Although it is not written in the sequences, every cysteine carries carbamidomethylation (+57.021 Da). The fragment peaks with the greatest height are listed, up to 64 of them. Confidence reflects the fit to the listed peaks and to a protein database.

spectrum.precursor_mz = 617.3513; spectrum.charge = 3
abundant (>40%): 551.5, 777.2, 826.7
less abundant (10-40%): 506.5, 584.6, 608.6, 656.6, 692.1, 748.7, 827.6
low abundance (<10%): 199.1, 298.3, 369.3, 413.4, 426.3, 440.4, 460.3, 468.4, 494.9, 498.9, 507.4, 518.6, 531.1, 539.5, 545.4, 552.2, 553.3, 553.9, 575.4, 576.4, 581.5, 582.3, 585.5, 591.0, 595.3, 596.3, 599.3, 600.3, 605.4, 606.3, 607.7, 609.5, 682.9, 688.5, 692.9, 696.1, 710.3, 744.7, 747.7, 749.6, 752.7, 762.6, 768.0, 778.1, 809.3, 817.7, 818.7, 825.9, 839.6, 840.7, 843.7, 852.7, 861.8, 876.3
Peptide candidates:
1) VVVGIAGKDGEHLDLLSK (prob. 0.99)
Chemical formula: C82H140N22O26
Matched intensity: 63%
Bonds covered: 10 of 17
Ions assigned: 199.1 b2, 460.3 y4, 468.4 b5, 506.5 y9++, 539.5 b6, 551.5 y16+++, 575.4 y5, 584.6 y17+++, 656.6 y12++, 688.5 y6, 692.1 y13++, 748.7 y14++, 777.2 y15++, 826.7 y16++, 839.6 b9, 840.7 b9 M+1

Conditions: Sample origin: Staphylococcus aureus subsp. aureus str. Newman. Sample conditions: strain: Newman; material: cells; medium: chemically defined medium without methionine; treatment: methionine addition after methionine deprivation; dose: 10 mM methionine; time: 60 min after methionine addition; method: Orbitrap Elite, label-free. Proteins were subjected to digestion with trypsin. Fragmented using CID. Expect fragment mass errors of up to 0.5 m/z.